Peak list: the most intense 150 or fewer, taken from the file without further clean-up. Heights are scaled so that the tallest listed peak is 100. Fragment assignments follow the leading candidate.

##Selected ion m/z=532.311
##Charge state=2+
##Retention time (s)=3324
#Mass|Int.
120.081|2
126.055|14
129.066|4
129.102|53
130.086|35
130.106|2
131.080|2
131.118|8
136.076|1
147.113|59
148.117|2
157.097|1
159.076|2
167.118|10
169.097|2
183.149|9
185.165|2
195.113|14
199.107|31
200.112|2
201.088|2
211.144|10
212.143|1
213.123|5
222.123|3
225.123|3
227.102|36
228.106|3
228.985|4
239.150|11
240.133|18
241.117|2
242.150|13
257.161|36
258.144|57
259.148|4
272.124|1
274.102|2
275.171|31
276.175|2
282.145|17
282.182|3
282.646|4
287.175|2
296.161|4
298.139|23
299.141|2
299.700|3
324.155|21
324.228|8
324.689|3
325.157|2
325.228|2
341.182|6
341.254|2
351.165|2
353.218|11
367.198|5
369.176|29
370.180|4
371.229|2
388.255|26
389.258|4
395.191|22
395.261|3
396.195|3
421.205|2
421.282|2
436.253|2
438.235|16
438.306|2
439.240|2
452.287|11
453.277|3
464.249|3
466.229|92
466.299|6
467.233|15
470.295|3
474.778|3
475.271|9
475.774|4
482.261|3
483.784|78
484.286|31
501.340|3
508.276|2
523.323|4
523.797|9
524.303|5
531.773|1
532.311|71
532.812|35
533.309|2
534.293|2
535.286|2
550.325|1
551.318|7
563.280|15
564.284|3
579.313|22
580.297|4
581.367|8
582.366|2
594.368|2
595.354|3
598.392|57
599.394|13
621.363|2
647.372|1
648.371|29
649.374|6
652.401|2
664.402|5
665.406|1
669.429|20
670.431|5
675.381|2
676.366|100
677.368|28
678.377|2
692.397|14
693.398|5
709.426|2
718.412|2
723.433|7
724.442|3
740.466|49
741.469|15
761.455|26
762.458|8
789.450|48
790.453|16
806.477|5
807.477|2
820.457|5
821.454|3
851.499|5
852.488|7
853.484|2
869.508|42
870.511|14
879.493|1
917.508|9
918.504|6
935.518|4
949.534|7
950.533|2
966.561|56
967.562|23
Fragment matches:
y_1 +K 147.113
y_2 +Q 275.171
y_3 +L 388.255
y_4 +I 501.340
y_5 +P 598.392
y_5^2 299.700
y_6 +A 669.429
y_7 +A 740.466
y_8 +E 869.508
y_9 +P 966.561
y_9^2 483.784
b_2 +PP 195.113
b_3 +E 324.155
b_4 +A 395.191
b_5 +A 466.229
b_6 +P 563.280
b_7 +I 676.366
b_8 +L 789.450
b_9 +Q 917.508
y_1-H2O 129.102
y_1-NH3 130.086
y_2-H2O 257.161
y_2-NH3 258.144
y_3-NH3 371.229
y_5-NH3 581.367
y_6-NH3 652.401
y_7-NH3 723.433
y_8-H2O 851.499
y_8-NH3 852.488
y_9-NH3 949.534
y_9-H2O^2 474.778
y_9-NH3^2 475.271
a_2 167.118
a_3 296.161
a_4 367.198
a_5 438.235
a_6 535.286
a_7 648.371
a_8 761.455
precursor-NH3^2 523.797
precursor^2 532.311
internal AP 169.097
internal PI-CO 183.149
internal PE-CO 199.107
internal EA 201.088
internal PI 211.144
internal PE 227.102
internal AAP 240.133
internal LQ 242.150
internal EAA 272.124
internal API 282.182
internal PEA 298.139
internal PIL 324.228
internal AAPI 353.218
internal PEAA 369.176
internal PILQ 452.287
internal PEAAPI 579.313
y_1-H2O iso1 130.106
y_1 iso1 148.117
internal PE-CO iso1 200.112
internal PE iso1 228.106
y_2-NH3 iso1 259.148
y_2 iso1 276.175
internal PEA iso1 299.141
b_3 iso1 325.157
internal PEAA iso1 370.180
y_3 iso1 389.258
b_4 iso1 396.195
a_5 iso1 439.240
b_5 iso1 467.233
y_9-NH3^2 iso1 475.774
y_9^2 iso1 484.286
precursor-NH3^2 iso1 524.303
precursor^2 iso1 532.812
precursor^2 iso2 533.309
b_6 iso1 564.284
y_5-NH3 iso1 582.366
y_5 iso1 599.394
a_7 iso1 649.374
y_6 iso1 670.431
b_7 iso1 677.368
b_7 iso2 678.377
y_7-NH3 iso1 724.442
y_7 iso1 741.469
a_8 iso1 762.458
b_8 iso1 790.453
y_8-NH3 iso1 853.484
y_8 iso1 870.511
b_9 iso1 918.504
y_9-NH3 iso1 950.533
y_9 iso1 967.562
Sequence: PPEAAPILQK (prob. 99%)
Mods: none | Intensity explained: 89% | Cleavages seen: 9 of 9 | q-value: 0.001 | Observed mass: 1062.607 Da | Peptide ends: one end was not made by the enzyme

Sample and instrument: Sample details: organism: Metallosphaera javensis; material: whole cells; treatment: none (host monoculture). Digestion: trypsin. Spectra were recorded on Orbitrap Exploris 480 using HCD fragmentation.